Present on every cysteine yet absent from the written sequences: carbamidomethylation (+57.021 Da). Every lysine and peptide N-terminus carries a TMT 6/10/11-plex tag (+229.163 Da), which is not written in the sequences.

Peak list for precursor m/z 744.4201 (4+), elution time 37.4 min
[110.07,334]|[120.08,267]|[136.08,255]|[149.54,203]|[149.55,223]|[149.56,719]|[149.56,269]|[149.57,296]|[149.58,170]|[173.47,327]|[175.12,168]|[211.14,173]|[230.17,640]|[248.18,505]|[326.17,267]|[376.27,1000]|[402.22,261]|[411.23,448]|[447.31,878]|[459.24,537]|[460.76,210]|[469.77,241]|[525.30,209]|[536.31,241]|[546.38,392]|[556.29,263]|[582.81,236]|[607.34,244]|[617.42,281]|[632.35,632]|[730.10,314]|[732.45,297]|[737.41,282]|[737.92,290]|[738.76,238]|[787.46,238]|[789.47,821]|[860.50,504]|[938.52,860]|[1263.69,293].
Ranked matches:
#1 GHQVSTVPEVPLVVDSAAVAGDAVAK [90%]
Theoretical neutral mass: 2973.6541 Da; Share of listed intensity explained: 62%; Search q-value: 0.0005; From protein: 60S ribosomal protein L4-like protein (CTHT_0061540, G0SFC3); Position in protein: 140-165; Species: Chaetomium thermophilum; Residues whose order the peaks leave open: G1-V7, P8-E9, P11-L12, V13-V19
Interpreted peaks:
- immonium H, 110.07
- int. PL, 211.14
- intact tag, 230.17
- int. VPE, 326.17
- y1, 376.27
- b6-H2O++, 411.23
- y2, 447.31
- b7-H2O++, 460.76
- b7++, 469.77
- int. PEVPL, 536.31
- y3, 546.38
- b9++, 582.81
- y4, 617.42
- b10++, 632.35
- y5, 732.45
- b12++, 737.41
- b12++ 13C, 737.92
- y6, 789.47
- y7, 860.50
- b7, 938.52
- b10, 1263.69

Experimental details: Sample organism: Thermochaetoides thermophila. Experimental condition: strain: CGMCC 3.17990; material: mycelium; medium: CCM medium; time: 3 days growth; temperature: 30, 50 and 55 °C mixed in one TMT set; fraction: 18. The sample was digested using trypsin. The measurements used Q Exactive Plus as the mass spectrometer and HCD for fragmentation.